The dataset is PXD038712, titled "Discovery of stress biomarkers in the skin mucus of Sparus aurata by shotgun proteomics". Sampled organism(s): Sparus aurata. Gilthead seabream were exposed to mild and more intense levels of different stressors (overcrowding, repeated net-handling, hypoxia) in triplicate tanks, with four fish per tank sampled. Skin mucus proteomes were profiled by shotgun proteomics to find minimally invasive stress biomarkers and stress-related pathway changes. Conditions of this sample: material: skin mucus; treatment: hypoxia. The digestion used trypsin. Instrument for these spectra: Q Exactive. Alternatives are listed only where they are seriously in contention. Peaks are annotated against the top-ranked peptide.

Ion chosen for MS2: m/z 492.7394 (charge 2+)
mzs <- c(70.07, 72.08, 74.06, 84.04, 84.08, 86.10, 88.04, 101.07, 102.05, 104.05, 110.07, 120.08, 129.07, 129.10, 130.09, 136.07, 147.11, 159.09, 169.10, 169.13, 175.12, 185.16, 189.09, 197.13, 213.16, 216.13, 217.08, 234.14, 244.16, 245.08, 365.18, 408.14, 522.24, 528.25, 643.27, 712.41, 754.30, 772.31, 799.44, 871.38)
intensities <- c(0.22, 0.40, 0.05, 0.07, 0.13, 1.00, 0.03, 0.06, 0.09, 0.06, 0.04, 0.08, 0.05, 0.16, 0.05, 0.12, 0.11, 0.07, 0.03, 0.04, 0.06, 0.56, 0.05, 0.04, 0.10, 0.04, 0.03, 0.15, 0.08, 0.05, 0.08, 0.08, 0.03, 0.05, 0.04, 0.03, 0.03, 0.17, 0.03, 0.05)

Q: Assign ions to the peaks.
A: immonium V (72.08) | immonium E-H2O (84.04) | immonium K-NH3 (84.08) | immonium L/I (86.10) | immonium D (88.04) | immonium E (102.05) | immonium M (104.05) | y1-H2O+ (129.10) | y1-NH3+ (130.09) | immonium Y (136.07) | y1+ (147.11) | a2+ (185.16) | b2+ (213.16) | y2-H2O+ (216.13) | int. ED-CO (217.08) | y2+ (234.14) | int. ED (245.08) | y3+ (365.18) | int. EDY (408.14) | y4+ (528.25) | y5+ (643.27) | y6-H2O+ (754.30) | y6+ (772.31) | y7+ (871.38)

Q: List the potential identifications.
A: LVEDYMSK, 0.99

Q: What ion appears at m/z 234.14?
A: At m/z 234.14 the ion is y2+, which denotes the last 2 residues (SK), charge 1+.